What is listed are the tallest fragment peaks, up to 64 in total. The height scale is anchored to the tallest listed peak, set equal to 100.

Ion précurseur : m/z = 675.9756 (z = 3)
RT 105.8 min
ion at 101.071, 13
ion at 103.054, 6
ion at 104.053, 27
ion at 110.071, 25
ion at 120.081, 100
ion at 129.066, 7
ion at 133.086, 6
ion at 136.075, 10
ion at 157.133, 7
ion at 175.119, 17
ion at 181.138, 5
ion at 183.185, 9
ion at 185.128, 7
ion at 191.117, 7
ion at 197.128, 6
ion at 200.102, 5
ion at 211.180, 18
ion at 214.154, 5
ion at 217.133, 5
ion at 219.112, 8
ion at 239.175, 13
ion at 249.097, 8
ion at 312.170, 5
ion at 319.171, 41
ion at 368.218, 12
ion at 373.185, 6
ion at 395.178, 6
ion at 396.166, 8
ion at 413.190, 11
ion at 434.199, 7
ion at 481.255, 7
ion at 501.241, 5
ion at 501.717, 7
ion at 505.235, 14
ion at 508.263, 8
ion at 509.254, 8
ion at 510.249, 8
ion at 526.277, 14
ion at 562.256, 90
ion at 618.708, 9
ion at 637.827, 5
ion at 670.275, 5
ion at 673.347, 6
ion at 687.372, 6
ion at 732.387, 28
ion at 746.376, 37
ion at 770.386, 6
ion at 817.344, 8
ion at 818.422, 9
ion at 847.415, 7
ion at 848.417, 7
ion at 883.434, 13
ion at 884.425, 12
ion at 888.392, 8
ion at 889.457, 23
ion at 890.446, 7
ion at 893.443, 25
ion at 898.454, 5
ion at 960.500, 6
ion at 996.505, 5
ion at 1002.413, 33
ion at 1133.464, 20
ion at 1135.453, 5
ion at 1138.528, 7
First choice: MGHLAC(cam)FAGGMFALGADGSR
Conf.: 0.99
Next best: none
Precursor error: +1.5 ppm
Matched intensity: 57%
Protein match: Mannosyl-oligosaccharide 1,2-alpha-mannosidase IB (MAN1A2, O60476)
Species: Homo sapiens
Order not shown by the fragments: M1-A5, A13-L14, G18-S19
Peak labels: 101.071 = int(AG-CO) | 104.053 = M immonium | 110.071 = H immonium | 120.081 = F immonium | 129.066 = int(AG) | 157.133 = int(LA-CO) | 175.119 = y1 | 185.128 = int(LA) | 191.117 = int(FA-CO) | 219.112 = int(FA) | 319.171 = y3 | 434.199 = y4 | 501.717 = b10++ | 505.235 = y5 | 510.249 = b5 | 562.256 = y6 | 670.275 = b6 | 746.376 = y8 | 817.344 = b7 | 888.392 = b8 | 893.443 = y9 | 1133.464 = b11 | 1138.528 = y12

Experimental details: The sample comes from Homo sapiens. Sample conditions: material: cultured cells; method: SILAC triplex (light, medium, heavy), Q Exactive HCD DDA; mixed cell types: embryonic stem cells, embryonic stem cell-derived MSC, bone marrow-derived MSC; extract: chromatin-bound protein fraction; fraction: 7. Proteins were digested with trypsin. Tandem mass spectra were obtained by HCD.